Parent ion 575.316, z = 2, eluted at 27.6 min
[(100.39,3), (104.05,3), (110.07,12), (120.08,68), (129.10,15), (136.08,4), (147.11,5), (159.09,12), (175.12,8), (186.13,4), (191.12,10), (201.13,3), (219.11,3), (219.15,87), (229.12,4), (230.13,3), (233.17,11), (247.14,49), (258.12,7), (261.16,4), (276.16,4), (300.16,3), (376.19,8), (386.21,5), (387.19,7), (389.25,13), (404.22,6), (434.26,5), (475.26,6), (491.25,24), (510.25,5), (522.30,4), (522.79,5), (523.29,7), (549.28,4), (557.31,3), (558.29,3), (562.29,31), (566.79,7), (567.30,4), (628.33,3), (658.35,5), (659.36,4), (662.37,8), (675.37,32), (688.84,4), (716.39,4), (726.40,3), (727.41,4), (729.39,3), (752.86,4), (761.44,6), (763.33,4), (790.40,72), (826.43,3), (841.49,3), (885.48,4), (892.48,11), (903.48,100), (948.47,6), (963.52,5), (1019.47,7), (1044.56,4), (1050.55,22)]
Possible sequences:
#1 VFLDLASQEK: 0.99
Calculated monoisotopic mass: 1148.6077 Da; Explained intensity: 73%; Bond coverage: 9 of 9; Measured neutral mass: 1148.617 Da
Interpreted peaks: immonium F 120.08 | y1-H2O 129.10 | y1 147.11 | int(LD-CO) 201.13 | a2 219.15 | int(LD) 229.12 | int(FL-CO) 233.17 | b2 247.14 | int(FL) 261.16 | y2 276.16 | int(DLA) 300.16 | int(FLD) 376.19 | y3-H2O 386.21 | y3-NH3 387.19 | y3 404.22 | b4 475.26 | y4 491.25 | y5 562.29 | y6-NH3 658.35 | y6 675.37 | y7 790.40 | y8-H2O 885.48 | y8 903.48 | y9 1050.55

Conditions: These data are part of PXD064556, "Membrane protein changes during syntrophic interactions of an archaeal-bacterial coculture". Organisms in this study: Nitratidesulfovibrio vulgaris str. Hildenborough and Methanococcus maripaludis S2. Experimental condition: material: whole cells; medium: CCMA medium, anaerobic, 37 °C; time: stationary phase. Proteolysis was carried out with trypsin. Acquired on Orbitrap Exploris 480 with HCD.